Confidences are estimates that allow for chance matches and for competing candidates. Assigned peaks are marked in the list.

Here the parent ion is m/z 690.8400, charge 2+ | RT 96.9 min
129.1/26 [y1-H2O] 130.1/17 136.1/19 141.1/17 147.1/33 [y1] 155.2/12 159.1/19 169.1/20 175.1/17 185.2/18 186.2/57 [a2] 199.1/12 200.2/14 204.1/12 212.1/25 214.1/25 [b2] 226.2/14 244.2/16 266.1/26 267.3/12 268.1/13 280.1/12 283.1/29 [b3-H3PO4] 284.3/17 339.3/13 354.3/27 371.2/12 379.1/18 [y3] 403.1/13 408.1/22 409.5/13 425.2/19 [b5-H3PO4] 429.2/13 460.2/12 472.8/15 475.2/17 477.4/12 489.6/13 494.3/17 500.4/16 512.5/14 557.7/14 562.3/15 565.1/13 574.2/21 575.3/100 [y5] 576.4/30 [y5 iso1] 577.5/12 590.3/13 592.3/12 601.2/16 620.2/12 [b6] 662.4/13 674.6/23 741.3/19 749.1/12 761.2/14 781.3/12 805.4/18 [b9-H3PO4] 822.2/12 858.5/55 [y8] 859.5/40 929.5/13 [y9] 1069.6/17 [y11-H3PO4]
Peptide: NVS(+79.97)AAPSVPVTMK (prob. 0.99)
PTMs: phosphorylation on S3
Theoretical neutral mass: 1379.6520 Da
Source protein: Paxillin-like protein 1 (PXL1, P36166)
Organism: Saccharomyces cerevisiae
Measured neutral mass: 1379.665 Da
Residues the ladder does not order: N1-V2, S3-A4, S7-V8, P9-V10, T11-M12

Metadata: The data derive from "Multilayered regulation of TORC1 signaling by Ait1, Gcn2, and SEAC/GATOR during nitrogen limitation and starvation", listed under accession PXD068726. The sample was obtained from Saccharomyces cerevisiae. Digest: trypsin. Measured on Orbitrap Fusion Lumos. Expect fragment mass errors of up to 0.5 m/z.